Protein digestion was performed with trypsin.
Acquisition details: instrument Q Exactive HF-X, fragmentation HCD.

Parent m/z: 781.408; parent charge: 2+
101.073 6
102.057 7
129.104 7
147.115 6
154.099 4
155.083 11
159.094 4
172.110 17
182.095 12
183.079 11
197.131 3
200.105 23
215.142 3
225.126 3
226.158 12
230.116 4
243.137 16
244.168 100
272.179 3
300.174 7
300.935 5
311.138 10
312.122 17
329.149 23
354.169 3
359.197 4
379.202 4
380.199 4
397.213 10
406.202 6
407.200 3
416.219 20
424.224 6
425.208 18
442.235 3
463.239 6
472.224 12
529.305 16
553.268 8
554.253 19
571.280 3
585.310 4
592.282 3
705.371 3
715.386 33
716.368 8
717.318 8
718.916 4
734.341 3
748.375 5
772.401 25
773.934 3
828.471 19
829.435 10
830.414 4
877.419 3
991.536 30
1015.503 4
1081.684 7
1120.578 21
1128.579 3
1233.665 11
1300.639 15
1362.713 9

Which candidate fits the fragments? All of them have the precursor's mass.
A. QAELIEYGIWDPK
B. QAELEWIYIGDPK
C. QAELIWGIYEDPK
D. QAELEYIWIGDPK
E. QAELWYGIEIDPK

Result: D, QAELEYIWIGDPK.

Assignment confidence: firm, 99%
Peak identities:
101.073,a1
102.057,imm(E)
129.104,y1-18
147.115,y1
159.094,imm(W)
172.110,a2
182.095,b2-18
183.079,b2-17
200.105,b2
215.142,EL-28 internal
225.126,EL-18 internal
226.158,y2-18
243.137,EL internal
244.168,y2
272.179,IW-28 internal
300.174,IW internal
311.138,b3-18
312.122,b3-17
329.149,b3
359.197,y3
406.202,LEY internal
416.219,y4
424.224,b4-18
425.208,b4-17
442.235,b4
463.239,YIW internal
472.224,WIGD internal
529.305,y5
553.268,b5-18
554.253,b5-17
571.280,b5
592.282,EYIW internal
715.386,y6
717.318,b6-17
734.341,b6
772.401,p-18(2+)
828.471,y7
991.536,y8
1015.503,b8-18
1120.578,y9
1128.579,b9-18
1233.665,y10
1300.639,b11-18
1362.713,y11